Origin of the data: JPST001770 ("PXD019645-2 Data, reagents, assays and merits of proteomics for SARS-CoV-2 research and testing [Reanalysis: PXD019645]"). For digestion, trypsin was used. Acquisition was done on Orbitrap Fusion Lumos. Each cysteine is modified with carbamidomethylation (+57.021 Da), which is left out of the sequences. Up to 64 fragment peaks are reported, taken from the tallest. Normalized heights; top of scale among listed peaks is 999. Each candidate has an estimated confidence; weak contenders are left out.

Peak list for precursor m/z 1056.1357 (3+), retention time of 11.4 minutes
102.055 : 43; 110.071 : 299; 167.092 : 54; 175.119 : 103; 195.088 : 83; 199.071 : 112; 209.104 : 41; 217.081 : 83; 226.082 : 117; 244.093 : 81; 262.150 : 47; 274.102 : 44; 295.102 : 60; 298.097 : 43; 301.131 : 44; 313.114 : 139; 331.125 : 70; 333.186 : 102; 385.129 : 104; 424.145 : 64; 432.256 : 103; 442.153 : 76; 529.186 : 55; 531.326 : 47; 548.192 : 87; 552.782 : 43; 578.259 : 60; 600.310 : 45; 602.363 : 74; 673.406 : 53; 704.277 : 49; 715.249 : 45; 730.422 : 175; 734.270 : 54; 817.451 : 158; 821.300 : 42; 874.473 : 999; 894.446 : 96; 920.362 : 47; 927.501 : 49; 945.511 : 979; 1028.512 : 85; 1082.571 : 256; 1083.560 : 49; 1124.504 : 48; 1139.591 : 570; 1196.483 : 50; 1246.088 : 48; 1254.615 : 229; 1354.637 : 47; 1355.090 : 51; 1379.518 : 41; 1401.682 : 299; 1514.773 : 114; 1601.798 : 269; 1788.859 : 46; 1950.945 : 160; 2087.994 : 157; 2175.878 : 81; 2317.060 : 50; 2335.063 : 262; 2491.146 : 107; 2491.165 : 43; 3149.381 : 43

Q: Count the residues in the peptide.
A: Residues: 30.

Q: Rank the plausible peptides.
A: ENSESEGVSCHYWSLFDGHAGSGAAVVASR
Est. probability: 0.99

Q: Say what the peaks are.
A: 874.473 is y_10+, 945.511 is y_11+, 1139.591 is y_13+, 110.071 is immonium H, 1401.682 is y_15+, 1601.798 is y_17+, 2335.063 is y_22+, 1082.571 is y_12+, 1254.615 is y_14+, 730.422 is y_8+, 1950.945 is y_19+, 817.451 is y_9+, 2087.994 is y_20+, 313.114 is b_3-H2O+, 226.082 is b_2-H2O+, 1514.773 is y_16+, 199.071 is int SE-H2O, 385.129 is int SCH, 175.119 is y_1+, 432.256 is y_4+, 333.186 is y_3+, 894.446 is y_18++, 548.192 is int SCHY, 217.081 is int SE, 195.088 is int GH, 244.093 is b_2+, 442.153 is b_4-H2O+, 602.363 is y_6+, 331.125 is b_3+, 529.186 is b_5-H2O+, 167.092 is int GH-CO, 673.406 is y_7+, 2317.060 is y_22-H2O+, 927.501 is y_11-H2O+, 1246.088 is y_24++, 262.150 is y_2+, 531.326 is y_5+, 715.249 is b_7-H2O+, 274.102 is int SEG, 301.131 is int HY, 2491.165 is y_24+, 298.097 is int CH, 102.055 is a_1+, 209.104 is int HA, 1379.518 is b_12+

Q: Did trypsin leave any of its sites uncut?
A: Missed cleavages: none.

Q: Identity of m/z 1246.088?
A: You are looking at y_24++ at m/z 1246.088, which corresponds to the last 24 residues (GVSCHYWSLFDGHAGSGAAVVASR), charge 2+.